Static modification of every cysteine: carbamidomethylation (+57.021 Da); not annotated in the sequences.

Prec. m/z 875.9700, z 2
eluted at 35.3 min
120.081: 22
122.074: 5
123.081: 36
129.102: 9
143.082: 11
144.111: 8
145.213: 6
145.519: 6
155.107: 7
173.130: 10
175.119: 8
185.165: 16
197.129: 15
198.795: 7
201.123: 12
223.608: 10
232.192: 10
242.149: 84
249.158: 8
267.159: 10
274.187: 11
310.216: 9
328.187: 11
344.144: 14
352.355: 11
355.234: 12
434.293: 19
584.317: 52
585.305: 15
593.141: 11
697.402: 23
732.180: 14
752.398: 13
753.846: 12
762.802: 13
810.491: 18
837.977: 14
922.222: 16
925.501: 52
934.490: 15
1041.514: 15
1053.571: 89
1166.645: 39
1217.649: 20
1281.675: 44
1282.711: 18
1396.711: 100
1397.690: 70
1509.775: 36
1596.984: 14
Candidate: AAVLDDIQDLIYFVR
Confidence: 0.99
Also possible: n/a
Chemical formula: C81H127N19O24; Theoretical neutral mass: 1749.9301 Da; Error: -2.7 ppm; Explained intensity: 57%; Protein match: Transport and Golgi organization protein 1 homolog (MIA3, Q5JRA6); Order taken from the database: Y12-F13
Identified fragments:
120.081	Imm-F
143.082	b2
175.119	y1
242.149	b3
274.187	y2
328.187	internal-VLD
344.144	internal-LDD
355.234	b4
584.317	y4
697.402	y5
810.491	y6
925.501	y7
1053.571	y8
1166.645	y9
1281.675	y10
1396.711	y11
1509.775	y12

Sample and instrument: The sample derives from Homo sapiens. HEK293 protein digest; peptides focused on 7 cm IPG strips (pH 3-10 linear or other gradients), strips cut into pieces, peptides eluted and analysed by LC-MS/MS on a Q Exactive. Conditions of this sample: run type: fraction series; strain: HEK293; material: cells; fraction: 06. Fragment ions were generated by HCD.